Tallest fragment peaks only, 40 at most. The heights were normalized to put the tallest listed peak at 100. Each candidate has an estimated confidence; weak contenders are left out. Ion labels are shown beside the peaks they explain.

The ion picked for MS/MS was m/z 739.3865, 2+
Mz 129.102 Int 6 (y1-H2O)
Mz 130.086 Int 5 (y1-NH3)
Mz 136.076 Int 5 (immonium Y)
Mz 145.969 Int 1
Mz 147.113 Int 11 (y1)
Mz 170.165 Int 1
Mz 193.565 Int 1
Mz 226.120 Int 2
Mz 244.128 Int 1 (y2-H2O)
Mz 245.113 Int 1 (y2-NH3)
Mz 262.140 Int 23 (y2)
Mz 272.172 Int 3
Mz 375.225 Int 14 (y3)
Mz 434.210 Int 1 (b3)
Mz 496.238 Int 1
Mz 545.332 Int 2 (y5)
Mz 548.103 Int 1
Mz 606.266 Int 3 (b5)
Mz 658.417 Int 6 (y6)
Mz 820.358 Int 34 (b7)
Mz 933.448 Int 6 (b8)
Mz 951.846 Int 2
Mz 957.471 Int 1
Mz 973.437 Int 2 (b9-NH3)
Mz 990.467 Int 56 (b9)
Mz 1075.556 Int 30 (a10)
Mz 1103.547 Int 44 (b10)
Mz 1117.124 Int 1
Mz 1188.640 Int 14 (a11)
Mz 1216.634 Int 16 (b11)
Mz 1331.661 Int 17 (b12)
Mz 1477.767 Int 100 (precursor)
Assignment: NYRGDVDLGIIDK
Match probability: 99%
Alternatives: none found
Backbone bonds with an ion: 8 of 12 | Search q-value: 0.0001 | Precursor neutral mass: 1476.758 Da | Order not fixed by the main ion series: N1-R3, G4-D5, V6-D7

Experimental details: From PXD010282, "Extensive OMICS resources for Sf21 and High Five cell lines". Species in the dataset: Spodoptera frugiperda and Trichoplusia ni. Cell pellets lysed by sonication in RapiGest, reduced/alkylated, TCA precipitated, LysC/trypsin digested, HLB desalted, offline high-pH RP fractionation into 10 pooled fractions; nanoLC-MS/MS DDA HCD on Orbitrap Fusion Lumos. Recorded for this sample: strain: High Five; material: cells; extract: tryptic peptides, high pH reversed-phase prefractionated; method: MaxQuant Andromeda peak list, HCD FTMS. Protease used: trypsin. Fragments with a clear isotope pattern were recalculated as singly charged ions.